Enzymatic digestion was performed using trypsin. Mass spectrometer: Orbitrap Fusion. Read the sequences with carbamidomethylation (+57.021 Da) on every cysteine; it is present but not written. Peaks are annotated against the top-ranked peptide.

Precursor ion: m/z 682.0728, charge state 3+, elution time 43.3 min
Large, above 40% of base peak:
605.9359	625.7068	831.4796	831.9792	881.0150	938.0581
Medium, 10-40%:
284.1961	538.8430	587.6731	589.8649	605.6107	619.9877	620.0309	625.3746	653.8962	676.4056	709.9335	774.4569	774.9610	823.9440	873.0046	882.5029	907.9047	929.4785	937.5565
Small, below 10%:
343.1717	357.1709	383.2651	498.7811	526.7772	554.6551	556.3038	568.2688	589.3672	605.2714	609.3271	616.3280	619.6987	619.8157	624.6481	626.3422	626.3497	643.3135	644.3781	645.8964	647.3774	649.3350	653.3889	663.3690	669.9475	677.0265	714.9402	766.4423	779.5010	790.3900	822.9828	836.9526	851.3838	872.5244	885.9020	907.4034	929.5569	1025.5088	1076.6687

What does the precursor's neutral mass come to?
2043.197 Da, the result of (m/z minus 1.00728) times 3.

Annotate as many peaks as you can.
{"1076.67": "y10", "538.84": "y10++", "589.37": "y11++", "653.39": "y12++", "709.93": "y13++", "774.46": "y14++", "831.48": "y15++", "881.02": "y16++", "937.56": "y17++", "625.37": "y17+++", "284.20": "b3", "383.27": "b4", "626.35": "b6", "609.33": "b6-NH3", "676.41": "p-NH3+++", "589.86": "y11++ isotope", "625.71": "y17+++ isotope", "774.96": "y14++ isotope", "831.98": "y15++ isotope", "938.06": "y17++ isotope"}

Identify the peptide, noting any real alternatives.
GIIVNELQTPLSHLVLLGK
Match confidence: near certain, 99%